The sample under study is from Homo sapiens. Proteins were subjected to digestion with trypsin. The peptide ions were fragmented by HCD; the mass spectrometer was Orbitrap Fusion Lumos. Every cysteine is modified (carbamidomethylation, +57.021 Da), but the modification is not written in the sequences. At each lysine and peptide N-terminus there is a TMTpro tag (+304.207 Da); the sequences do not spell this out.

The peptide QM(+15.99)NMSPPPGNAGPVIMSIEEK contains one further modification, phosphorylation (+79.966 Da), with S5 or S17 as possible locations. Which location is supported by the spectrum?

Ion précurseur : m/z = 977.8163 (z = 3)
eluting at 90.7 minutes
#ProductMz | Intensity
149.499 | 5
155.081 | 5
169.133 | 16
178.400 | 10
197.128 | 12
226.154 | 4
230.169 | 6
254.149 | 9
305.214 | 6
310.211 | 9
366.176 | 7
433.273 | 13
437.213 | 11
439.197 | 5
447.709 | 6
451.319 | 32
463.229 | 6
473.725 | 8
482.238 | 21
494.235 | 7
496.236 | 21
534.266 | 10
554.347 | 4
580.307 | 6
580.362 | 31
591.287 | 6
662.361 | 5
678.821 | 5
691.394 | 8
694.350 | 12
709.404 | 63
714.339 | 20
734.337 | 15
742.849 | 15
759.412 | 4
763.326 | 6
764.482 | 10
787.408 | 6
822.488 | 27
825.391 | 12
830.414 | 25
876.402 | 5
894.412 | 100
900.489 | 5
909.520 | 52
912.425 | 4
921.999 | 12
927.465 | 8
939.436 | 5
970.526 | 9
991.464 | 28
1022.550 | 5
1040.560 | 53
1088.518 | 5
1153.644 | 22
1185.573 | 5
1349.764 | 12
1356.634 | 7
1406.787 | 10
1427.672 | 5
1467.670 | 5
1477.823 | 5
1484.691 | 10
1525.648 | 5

It is S5, and not S17, that fits y5 at 909.520, y6 at 1040.560 and y7 at 1153.644. The modification lies on S5, hence QM(+15.99)NMS(+79.97)PPPGNAGPVIMSIEEK.

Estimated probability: 0.99
Ions assigned: 155.081: internal PG | 169.133: internal PV-CO | 197.128: internal PV | 254.149: internal GPV | 305.214: whole tag | 310.211: internal PVI | 366.176: internal PPGN | 433.273: b1 | 437.213: internal PPGNA | 451.319: y1 | 463.229: internal PPPGN | 494.235: internal PPGNAG | 534.266: internal PPPGNA | 580.307: b2 | 580.362: y2 | 691.394: y3-H2O | 694.350: b3 | 709.404: y3 | 822.488: y4 | 825.391: b4 | 894.412: b5-H3PO4 | 909.520: y5 | 921.999: y15++ | 970.526: y16++ | 991.464: b6-H3PO4 | 1022.550: y6-H2O | 1040.560: y6 | 1088.518: b7-H3PO4 | 1153.644: y7 | 1185.573: b8-H3PO4 | 1349.764: y9 | 1356.634: b10-H3PO4 | 1406.787: y10 | 1427.672: b11-H3PO4 | 1477.823: y11 | 1484.691: b12-H3PO4 | 1525.648: b11